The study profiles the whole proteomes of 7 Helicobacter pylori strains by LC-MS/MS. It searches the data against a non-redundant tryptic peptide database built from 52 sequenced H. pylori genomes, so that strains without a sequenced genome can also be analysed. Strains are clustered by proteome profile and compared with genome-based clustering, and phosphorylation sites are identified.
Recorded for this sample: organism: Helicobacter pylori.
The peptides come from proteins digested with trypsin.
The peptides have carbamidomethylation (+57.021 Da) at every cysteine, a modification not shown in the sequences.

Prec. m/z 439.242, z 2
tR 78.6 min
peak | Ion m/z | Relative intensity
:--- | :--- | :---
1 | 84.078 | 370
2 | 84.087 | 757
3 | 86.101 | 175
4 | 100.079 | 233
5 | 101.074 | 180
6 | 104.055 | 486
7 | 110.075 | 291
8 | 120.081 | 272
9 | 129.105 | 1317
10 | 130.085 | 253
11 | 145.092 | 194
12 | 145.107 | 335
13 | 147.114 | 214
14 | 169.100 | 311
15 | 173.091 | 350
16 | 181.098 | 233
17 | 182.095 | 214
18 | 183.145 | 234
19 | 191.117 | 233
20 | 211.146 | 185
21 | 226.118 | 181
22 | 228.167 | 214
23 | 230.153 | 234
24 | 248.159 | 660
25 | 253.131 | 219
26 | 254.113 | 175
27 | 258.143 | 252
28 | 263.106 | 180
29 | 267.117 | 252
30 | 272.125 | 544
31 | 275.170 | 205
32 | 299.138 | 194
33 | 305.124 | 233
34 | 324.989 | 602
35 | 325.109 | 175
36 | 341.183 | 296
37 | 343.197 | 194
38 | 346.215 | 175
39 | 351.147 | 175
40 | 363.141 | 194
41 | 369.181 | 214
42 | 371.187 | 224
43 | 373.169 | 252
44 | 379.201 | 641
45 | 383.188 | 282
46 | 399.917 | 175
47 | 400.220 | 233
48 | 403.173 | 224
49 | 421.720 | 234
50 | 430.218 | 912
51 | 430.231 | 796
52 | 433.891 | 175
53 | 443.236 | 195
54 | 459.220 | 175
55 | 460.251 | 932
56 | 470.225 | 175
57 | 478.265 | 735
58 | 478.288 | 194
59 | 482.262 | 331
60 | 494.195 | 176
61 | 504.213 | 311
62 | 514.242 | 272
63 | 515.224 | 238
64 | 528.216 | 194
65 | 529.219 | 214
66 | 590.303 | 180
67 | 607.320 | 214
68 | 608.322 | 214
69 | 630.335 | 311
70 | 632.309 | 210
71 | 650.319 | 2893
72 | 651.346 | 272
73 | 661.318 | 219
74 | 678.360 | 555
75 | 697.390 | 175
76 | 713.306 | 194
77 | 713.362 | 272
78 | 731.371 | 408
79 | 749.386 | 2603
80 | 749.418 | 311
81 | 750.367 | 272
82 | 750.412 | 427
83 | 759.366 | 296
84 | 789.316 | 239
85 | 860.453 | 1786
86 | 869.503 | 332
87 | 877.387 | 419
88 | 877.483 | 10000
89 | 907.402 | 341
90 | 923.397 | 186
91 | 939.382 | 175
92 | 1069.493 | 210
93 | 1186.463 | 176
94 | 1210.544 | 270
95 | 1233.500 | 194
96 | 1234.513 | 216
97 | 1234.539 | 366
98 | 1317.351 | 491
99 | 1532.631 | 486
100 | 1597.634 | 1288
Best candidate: KVGDVMTK
Chance of being right: 99%
Mods: none
Theoretical neutral mass: 876.4739 Da
Intensity explained: 49%
Backbone bonds with an ion: 6 of 7
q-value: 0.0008
From protein: Inosine-5'-monophosphate dehydrogenase (guaB, P56088)
Protein positions: 147-154
Species: Helicobacter pylori
Fragment assignments:
| m/z | ion |
|---|---|
| 877.483 | precursor |
| 650.319 | y(6) |
| 749.386 | y(7) |
| 460.251 | y(4)-H2O |
| 430.231 | precursor-H2O 2+ |
| 478.265 | y(4) |
| 248.159 | y(2) |
| 379.201 | y(3) |
| 272.125 | internal-VGD |
| 104.055 | imm. M |
| 731.371 | b(7) |
| 482.262 | b(5)-NH3 |
| 630.335 | b(6) |
| 383.188 | b(4)-NH3 |
| 713.362 | b(7)-H2O |
| 130.085 | y(1)-NH3 |
| 230.153 | y(2)-H2O |
| 400.220 | b(4) |
| 228.167 | b(2) |
| 147.114 | y(1) |
| 632.309 | y(6)-H2O |
| 211.146 | b(2)-NH3 |